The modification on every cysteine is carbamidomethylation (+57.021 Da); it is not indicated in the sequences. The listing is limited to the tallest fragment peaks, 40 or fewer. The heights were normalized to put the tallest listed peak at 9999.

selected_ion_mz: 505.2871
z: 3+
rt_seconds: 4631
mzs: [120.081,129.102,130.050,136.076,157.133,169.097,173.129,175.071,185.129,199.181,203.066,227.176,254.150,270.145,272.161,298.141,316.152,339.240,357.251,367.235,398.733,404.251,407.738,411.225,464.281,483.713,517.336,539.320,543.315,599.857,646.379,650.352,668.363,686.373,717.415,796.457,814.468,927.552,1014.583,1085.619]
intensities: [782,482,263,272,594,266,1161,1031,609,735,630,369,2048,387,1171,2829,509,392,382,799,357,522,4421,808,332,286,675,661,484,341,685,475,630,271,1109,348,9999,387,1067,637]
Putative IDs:
  DSILASIPAELKEK, probability 0.99
Modifications: none; Calculated mass: 1512.8399 Da; Error: -0.3 ppm; Intensity explained: 86%; Backbone bonds with an ion: 10 of 13; From protein: Cytochrome P450 monooxygenase 37 (KIW84_044339, A0A9D5AVA3); Species: Pisum sativum; Order not shown by the fragments: D1-S2, K12-K14
Annotated peaks: y7 = 814.468; y7(2+) = 407.738; b3-18 = 298.141; LAS-18 internal = 254.150; LAS internal = 272.161; y6 = 717.415; y9 = 1014.583; a2 = 175.071; b4-18 = 411.225; IL-28 internal = 199.181; y5 = 646.379; y4 = 517.336; PAELK internal = 539.320; y10 = 1085.619; b2 = 203.066; PAELKE internal = 668.363; LA internal = 185.129; LA-28 internal = 157.133; y3 = 404.251; b3 = 316.152; y10(2+) = 543.315; y1-18 = 129.102; y8 = 927.552; IL internal = 227.176; y7-18(2+) = 398.733; y7-18 = 796.457; y11(2+) = 599.857; y8(2+) = 464.281; PA internal = 169.097

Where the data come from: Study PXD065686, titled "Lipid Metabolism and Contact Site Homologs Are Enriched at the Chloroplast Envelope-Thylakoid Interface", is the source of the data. Taxon: Lathyrus oleraceus. Sample details: material: chloroplast membrane fraction; extract: sucrose gradient membrane fraction, in-gel tryptic digest. Protein digestion was performed with trypsin. MS used: Orbitrap Eclipse.